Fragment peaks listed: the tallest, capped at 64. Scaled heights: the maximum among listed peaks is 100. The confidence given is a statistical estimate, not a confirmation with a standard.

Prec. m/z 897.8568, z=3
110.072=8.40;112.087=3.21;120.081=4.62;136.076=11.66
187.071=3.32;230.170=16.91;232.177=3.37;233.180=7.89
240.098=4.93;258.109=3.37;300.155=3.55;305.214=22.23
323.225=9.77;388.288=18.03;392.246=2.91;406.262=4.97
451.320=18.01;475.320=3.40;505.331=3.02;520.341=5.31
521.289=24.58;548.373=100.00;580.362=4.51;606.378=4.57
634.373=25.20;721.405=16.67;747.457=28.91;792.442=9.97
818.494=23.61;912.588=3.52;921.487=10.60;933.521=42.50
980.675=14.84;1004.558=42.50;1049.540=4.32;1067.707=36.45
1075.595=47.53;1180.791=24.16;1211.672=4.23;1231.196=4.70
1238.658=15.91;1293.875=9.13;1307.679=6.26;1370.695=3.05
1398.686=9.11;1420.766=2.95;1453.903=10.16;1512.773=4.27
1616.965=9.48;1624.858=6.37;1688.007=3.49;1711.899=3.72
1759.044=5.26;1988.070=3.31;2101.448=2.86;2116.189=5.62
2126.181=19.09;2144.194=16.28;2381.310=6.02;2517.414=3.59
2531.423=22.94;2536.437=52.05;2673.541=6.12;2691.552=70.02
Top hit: [+304.2071]-TDILADAAYC[+57.0215]ILSK[+304.2071]PK[+304.2071]
Posterior probability: 99%
Modified residues: a TMTpro tag on the N-terminus, carbamidomethylation on C10, a TMTpro tag on K14 and a TMTpro tag on K16
Precursor error: -0.5 ppm
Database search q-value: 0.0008
From protein: Hydroxysteroid dehydrogenase-like protein 2 (HSDL2, A0A9F2QBS9)
Location: 221-236
Species: Python bivittatus
Residues whose order the peaks leave open: none
Annotation:
110.072=8.40 = ?;112.087=3.21 = ?;120.081=4.62 = ?;136.076=11.66 = Imm-Y
187.071=3.32 = AD internal;230.170=16.91 = ?;232.177=3.37 = ?;233.180=7.89 = ?
240.098=4.93 = ?;258.109=3.37 = ADA internal;300.155=3.55 = LAD internal;305.214=22.23 = cleaved tag
323.225=9.77 = ?;388.288=18.03 = ?;392.246=2.91 = ?;406.262=4.97 = b1
451.320=18.01 = y1;475.320=3.40 = ?;505.331=3.02 = ?;520.341=5.31 = SK[+304.2071] internal
521.289=24.58 = b2;548.373=100.00 = y2;580.362=4.51 = ?;606.378=4.57 = a3
634.373=25.20 = b3;721.405=16.67 = ?;747.457=28.91 = b4;792.442=9.97 = ?
818.494=23.61 = b5;912.588=3.52 = ?;921.487=10.60 = ?;933.521=42.50 = b6
980.675=14.84 = y3;1004.558=42.50 = b7;1049.540=4.32 = ?;1067.707=36.45 = y4
1075.595=47.53 = b8;1180.791=24.16 = y5;1211.672=4.23 = ?;1231.196=4.70 = ?
1238.658=15.91 = b9;1293.875=9.13 = y6;1307.679=6.26 = ?;1370.695=3.05 = a10
1398.686=9.11 = b10;1420.766=2.95 = ?;1453.903=10.16 = y7;1512.773=4.27 = ?
1616.965=9.48 = y8;1624.858=6.37 = b12;1688.007=3.49 = y9;1711.899=3.72 = b13
1759.044=5.26 = y10;1988.070=3.31 = ?;2101.448=2.86 = ?;2116.189=5.62 = a14
2126.181=19.09 = b14-H2O;2144.194=16.28 = b14;2381.310=6.02 = ?;2517.414=3.59 = ?
2531.423=22.94 = ?;2536.437=52.05 = ?;2673.541=6.12 = ?;2691.552=70.02 = precursor

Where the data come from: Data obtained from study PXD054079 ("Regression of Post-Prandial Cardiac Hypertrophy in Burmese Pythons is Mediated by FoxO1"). The sample was sourced from Python bivittatus. Recorded for this sample: material: heart ventricle tissue; mixed: pooled feeding timepoints (TMT multiplex). The proteins underwent trypsin digestion. The data come from Q Exactive HF-X. Fragments with a clear isotope pattern were recalculated as singly charged ions.